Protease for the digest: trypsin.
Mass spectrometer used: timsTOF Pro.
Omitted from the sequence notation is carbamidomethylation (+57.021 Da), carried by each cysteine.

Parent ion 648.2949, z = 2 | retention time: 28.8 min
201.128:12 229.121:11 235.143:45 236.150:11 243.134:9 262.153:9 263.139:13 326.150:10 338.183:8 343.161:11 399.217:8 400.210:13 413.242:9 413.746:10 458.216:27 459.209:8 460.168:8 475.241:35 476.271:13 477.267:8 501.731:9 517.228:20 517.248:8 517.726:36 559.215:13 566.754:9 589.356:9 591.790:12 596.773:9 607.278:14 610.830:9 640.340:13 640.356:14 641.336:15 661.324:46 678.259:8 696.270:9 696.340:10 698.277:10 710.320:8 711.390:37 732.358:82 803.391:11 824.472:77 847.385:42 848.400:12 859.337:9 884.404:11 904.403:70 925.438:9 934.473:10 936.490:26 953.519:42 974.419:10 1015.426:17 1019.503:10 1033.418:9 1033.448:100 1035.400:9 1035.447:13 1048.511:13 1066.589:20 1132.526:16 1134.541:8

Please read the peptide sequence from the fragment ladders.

In neutral form, the 2+ precursor at m/z 648.2949 has a mass of 1294.575 Da.

In the y series, reading runs from the C-terminus and begins at water plus a proton (19.018):
y2 338.183: +319.165 = a mass that would fit R + Y
y3 475.241: +137.058 = H
y4 661.324: +186.083 = W
y5 732.358: +71.034 = A
y6 847.385: +115.027 = D
y7 904.403: +57.018 = G
y8 1033.448: +129.045 = E
y9 1132.526: +99.078 = V
Step from the final y ion to the whole peptide (MH+): 163.06 = Y

These steps get as far as YVEGDAWH<gap 319.165>, leaving the gaps open.

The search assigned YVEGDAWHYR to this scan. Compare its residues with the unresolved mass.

319.165: YR, 319.164 by calculation
Total: 1294.573 Da calculated, 1294.575 Da from the precursor.

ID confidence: confident
Matched peaks:
y2: 338.183
y3: 475.241
y4: 661.324
y5: 732.358
y6: 847.385
y7: 904.403
y8: 1033.448
y8 2+: 517.228
y9: 1132.526
b2: 263.139
y3-NH3: 458.216
a2: 235.143